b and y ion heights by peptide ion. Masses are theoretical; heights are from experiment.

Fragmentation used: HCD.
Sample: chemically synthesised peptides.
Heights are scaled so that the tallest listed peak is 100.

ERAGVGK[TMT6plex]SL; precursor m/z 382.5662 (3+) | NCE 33
[132.102:43] y1
[219.134:36] y2
[286.151:8] b2
[414.210:54] b4
[464.282:100] b7++
[507.798:43] b8++
[513.278:12] b5
[570.299:6] b6
[576.392:6] y3
[633.413:18] y4

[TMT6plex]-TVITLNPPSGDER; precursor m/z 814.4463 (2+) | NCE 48
[175.119:58] y1
[304.162:100] y2
[331.218:97] b1
[430.286:73] b2
[476.210:2] y4
[543.370:37] b3
[563.242:2] y5
[644.418:27] b4
[660.295:5] y6
[757.348:15] y7
[757.502:4] b5
[871.390:1] y8
[871.545:3] b6
[984.474:2] y9
[1085.522:2] y10

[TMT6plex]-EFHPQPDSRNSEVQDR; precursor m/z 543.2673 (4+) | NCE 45
[175.119:61] y1
[290.146:5] y2
[322.174:9] b3++
[359.213:100] b1
[370.700:2] b4++
[418.204:10] y3
[434.729:3] b5++
[502.249:1] y8++
[506.281:83] b2
[517.273:18] y4
[545.765:64] y9++
[603.279:5] y10++
[643.340:39] b3
[646.315:6] y5
[651.805:18] y11++
[715.835:2] y12++
[733.348:11] y6
[764.361:5] y13++
[847.390:16] y7
[868.451:1] b5

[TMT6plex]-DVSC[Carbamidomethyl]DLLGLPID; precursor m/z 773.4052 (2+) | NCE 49
[247.129:14] y2
[344.182:13] y3
[345.197:62] b1
[444.266:26] b2
[531.298:16] b3
[691.328:7] b4
[806.355:100] b5
[919.439:13] b6
[1032.523:2] b7
[1089.545:2] b8

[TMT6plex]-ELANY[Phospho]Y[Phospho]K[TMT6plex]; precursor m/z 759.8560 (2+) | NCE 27
[359.213:94] b1
[376.276:37] y1
[472.297:100] b2
[543.334:47] b3
[580.753:4] y6++
[619.305:10] y2
[657.377:18] b4
[862.335:11] y3
[900.407:5] b5
[976.378:24] y4
[1047.415:42] y5
[1160.499:31] y6

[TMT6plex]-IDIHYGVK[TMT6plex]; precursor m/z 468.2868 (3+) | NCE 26
[343.254:2] b1
[348.218:5] y4++
[354.716:76] b4++
[376.276:26] y1
[416.748:19] y5++
[436.247:15] b5++
[458.281:85] b2
[464.758:23] b6++
[473.290:47] y6++
[475.344:18] y2
[514.292:5] b7++
[530.803:1] y7++
[532.366:100] y3
[571.365:81] b3
[695.429:98] y4
[708.424:34] b4

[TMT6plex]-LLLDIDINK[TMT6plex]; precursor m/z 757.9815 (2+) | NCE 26
[343.254:62] b1
[376.276:20] y1
[456.338:56] b2
[490.319:28] y2
[569.422:44] b3
[603.403:100] y3
[684.449:97] b4
[718.430:40] y4
[797.533:22] b5
[831.514:82] y5
[912.560:84] b6
[946.541:44] y6
[1025.644:17] b7
[1059.625:41] y7
[1139.687:10] b8
[1172.709:46] y8

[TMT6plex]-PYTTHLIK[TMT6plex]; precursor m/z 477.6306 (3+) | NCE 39
[370.255:6] y4++
[376.276:74] y1
[415.224:19] b5++
[471.766:4] b6++
[489.360:100] y2
[490.286:17] b2
[528.308:2] b7++
[591.334:29] b3
[602.444:51] y3
[692.382:60] b4
[739.503:6] y4
[829.441:8] b5

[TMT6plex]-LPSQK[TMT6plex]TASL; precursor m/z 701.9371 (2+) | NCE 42
[219.134:3] y2
[343.254:100] b1
[440.307:3] b2
[506.831:6] b5++
[527.339:6] b3
[530.814:1] y8++
[557.355:6] b6++
[592.874:3] b7++
[636.390:3] b8++
[655.398:6] b4
[748.477:12] y5
[876.535:5] y6
[963.567:8] y7
[1060.620:42] y8

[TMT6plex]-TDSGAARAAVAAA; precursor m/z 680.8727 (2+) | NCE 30
[161.092:8] y2
[232.129:6] y3
[331.218:19] b1
[444.740:23] b7++
[446.245:96] b2
[480.259:4] b8++
[515.778:16] b9++
[533.277:8] b3
[565.312:36] b10++
[590.298:4] b4
[600.830:67] b11++
[629.373:3] y7
[636.349:100] b12++
[661.335:12] b5
[700.410:4] y8
[732.373:7] b6
[771.447:2] y9
[828.469:8] y10
[888.474:2] b7
[915.501:66] y11
[1030.548:14] b9
[1129.616:2] b10
[1200.653:2] b11

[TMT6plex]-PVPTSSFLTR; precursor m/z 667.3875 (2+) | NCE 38
[175.119:86] y1
[276.167:8] y2
[327.223:9] b1
[389.251:6] y3
[426.291:97] b2
[536.319:4] y4
[623.351:6] y5
[624.392:6] b4
[710.383:8] y6
[711.424:10] b5
[798.456:29] b6
[811.431:6] y7
[908.484:100] y8
[945.524:26] b7
[1007.552:13] y9
[1058.608:10] b8
[1159.656:15] b9